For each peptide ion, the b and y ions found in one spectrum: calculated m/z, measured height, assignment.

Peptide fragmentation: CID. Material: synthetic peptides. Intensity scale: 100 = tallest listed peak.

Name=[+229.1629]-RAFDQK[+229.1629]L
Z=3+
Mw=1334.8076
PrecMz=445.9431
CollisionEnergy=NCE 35
m/z intensidade atribuição
193.64 2.0 b1++
229.16 2.0 b2++
302.69 2.0 b3++
360.21 100.0 b4++
386.27 1.0 b1+
424.23 5.0 b5++
489.36 8.0 y2+
602.86 1.0 b6++
604.38 2.0 b3+
617.42 27.0 y3+
719.40 5.0 b4+
732.45 1.0 y4+
END

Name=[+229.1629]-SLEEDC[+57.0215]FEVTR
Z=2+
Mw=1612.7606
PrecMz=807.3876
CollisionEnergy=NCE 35
m/z intensidade atribuição
276.17 8.0 y2+
317.20 34.0 b1+
375.24 38.0 y3+
430.29 34.0 b2+
504.28 9.0 y4+
559.33 100.0 b3+
651.35 15.0 y5+
688.37 76.0 b4+
803.40 26.0 b5+
811.38 39.0 y6+
926.40 50.0 y7+
963.43 42.0 b6+
1055.45 67.0 y8+
1110.50 27.0 b7+
1184.49 43.0 y9+
1239.54 91.0 b8+
1297.57 46.0 y10+
1338.61 37.0 b9+
1439.66 27.0 b10+
END

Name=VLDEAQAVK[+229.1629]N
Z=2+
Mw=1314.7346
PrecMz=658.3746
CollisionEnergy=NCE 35
m/z intensidade atribuição
328.19 2.0 b3+
394.75 1.0 y5++
430.26 2.0 y6++
457.23 6.0 b4+
490.32 62.0 y2+
494.78 1.0 y7++
528.27 17.0 b5+
552.30 10.0 y8++
589.39 35.0 y3+
592.35 100.0 b9++
608.84 5.0 y9++
727.36 20.0 b7+
788.48 17.0 y5+
826.43 32.0 b8+
859.52 6.0 y6+
988.56 2.0 y7+
1103.59 2.0 y8+
END

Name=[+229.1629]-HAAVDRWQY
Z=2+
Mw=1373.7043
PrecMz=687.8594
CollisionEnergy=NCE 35
m/z intensidade atribuição
304.69 8.8 b4++
310.14 2.5 y2+
326.66 2.5 y4++
362.20 2.5 b5++
367.23 31.2 b1+
384.18 13.7 y5++
433.71 1.2 y6++
438.27 25.0 b2+
440.25 25.0 b6++
469.23 2.5 y7++
496.22 2.5 y3+
504.75 2.5 y8++
509.30 22.5 b3+
533.29 15.0 b7++
597.32 96.2 b8++
608.37 21.3 b4+
652.32 100.0 y4+
723.40 75.0 b5+
767.35 15.0 y5+
866.42 17.5 y6+
879.50 7.5 b6+
937.45 37.5 y7+
1008.49 65.0 y8+
1065.58 2.5 b7+
END

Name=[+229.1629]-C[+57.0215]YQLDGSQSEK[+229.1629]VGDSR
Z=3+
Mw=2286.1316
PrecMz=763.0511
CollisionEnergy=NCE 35
m/z intensidade atribuição
262.15 19.0 y2+
390.20 2.0 b1+
445.77 2.0 y6++
553.26 2.0 b2+
681.32 6.0 b3+
689.86 42.0 y11++
747.37 1.0 y12++
794.41 2.0 b4+
803.92 1.0 y13++
877.94 2.0 b11++
909.43 27.0 b5+
927.48 5.0 b12++
949.48 3.0 y15++
955.99 2.0 b13++
966.46 1.0 b6+
1013.50 100.0 b14++
1057.02 3.0 b15++
1397.62 1.0 b10+
END

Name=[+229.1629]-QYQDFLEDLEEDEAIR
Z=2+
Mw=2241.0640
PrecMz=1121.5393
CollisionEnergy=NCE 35
m/z intensidade atribuição
358.23 7.0 b1+
359.24 4.0 y3+
487.74 2.0 y8++
488.28 14.0 y4+
521.29 7.0 b2+
545.26 2.0 y9++
603.31 6.0 y5+
609.78 3.0 y10++
649.35 6.0 b3+
666.32 3.0 y11++
732.35 12.0 y6+
739.85 6.0 y12++
764.38 25.0 b4+
797.37 2.0 y13++
861.39 10.0 y7+
911.45 8.0 b5+
974.48 36.0 y8+
1024.53 26.0 b6+
1089.51 100.0 y9+
1153.57 14.0 b7+
1218.55 8.0 y10+
1268.60 24.0 b8+
1331.63 8.0 y11+
1381.68 11.0 b9+
1478.70 21.0 y12+
1510.73 4.0 b10+
1593.73 9.0 y13+
1639.77 3.0 b11+
1721.79 3.0 y14+
1754.80 8.0 b12+
1883.84 2.0 b13+
1884.85 5.0 y15+
END

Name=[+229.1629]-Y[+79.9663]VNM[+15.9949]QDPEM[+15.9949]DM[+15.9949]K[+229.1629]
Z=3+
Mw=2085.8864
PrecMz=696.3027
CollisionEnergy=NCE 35
m/z intensidade atribuição
376.28 11.0 y1+
393.19 4.0 y4++
473.20 4.0 b1+
506.24 100.0 y6++
523.31 6.0 y2+
563.75 24.0 y7++
572.27 3.0 b2+
627.78 4.0 y8++
638.34 11.0 y3+
686.31 17.0 b3+
758.32 3.0 y10++
785.37 8.0 y4+
807.85 2.0 y11++
833.35 5.0 b4+
914.42 2.0 y5+
961.41 13.0 b5+
1011.47 13.0 y6+
1076.43 41.0 b6+
1126.50 3.0 y7+
1302.53 2.0 b8+
END

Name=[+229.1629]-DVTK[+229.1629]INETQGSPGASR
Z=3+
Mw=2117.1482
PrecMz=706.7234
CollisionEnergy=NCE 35
m/z intensidade atribuição
244.13 2.0 y5++
262.15 2.0 y2+
345.20 32.0 b1+
390.21 4.0 y4+
444.27 12.0 b2+
451.79 44.0 b4++
487.26 36.0 y5+
508.33 47.0 b5++
545.31 8.0 b3+
552.26 2.0 y11++
565.35 46.0 b6++
574.29 11.0 y6+
629.87 100.0 b7++
631.32 42.0 y7+
680.40 50.0 b8++
744.43 52.0 b9++
759.37 23.0 y8+
772.94 21.0 b10++
787.43 14.0 y13++
816.45 55.0 b11++
837.95 19.0 y14++
860.42 58.0 y9+
864.98 5.0 b12++
887.49 78.0 y15++
893.49 14.0 b13++
902.57 3.0 b4+
929.01 22.0 b14++
972.53 65.0 b15++
989.46 15.0 y10+
1015.66 4.0 b5+
1103.51 26.0 y11+
1129.70 3.0 b6+
1216.59 11.0 y12+
1258.74 3.0 b7+
1359.79 1.0 b8+
1631.90 2.0 b11+
END

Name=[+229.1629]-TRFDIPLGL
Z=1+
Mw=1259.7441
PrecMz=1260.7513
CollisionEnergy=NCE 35
m/z intensidade atribuição
487.32 3.0 b2+
634.39 3.0 b3+
749.41 100.0 b4+
774.44 1.0 y7+
862.50 35.0 b5+
930.54 1.0 y8+
1072.64 4.0 b7+
1129.66 9.0 b8+
END

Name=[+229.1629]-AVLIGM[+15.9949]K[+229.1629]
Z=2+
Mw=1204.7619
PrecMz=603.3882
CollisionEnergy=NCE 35
m/z intensidade atribuição
301.21 54.6 b1+
376.28 25.8 y1+
400.28 70.1 b2+
403.75 2.1 y5++
453.29 1.0 y6++
513.36 100.0 b3+
523.31 11.3 y2+
580.33 67.0 y3+
626.44 85.5 b4+
683.47 19.6 b5+
693.42 41.2 y4+
806.50 40.2 y5+
830.50 8.2 b6+
905.57 28.9 y6+
END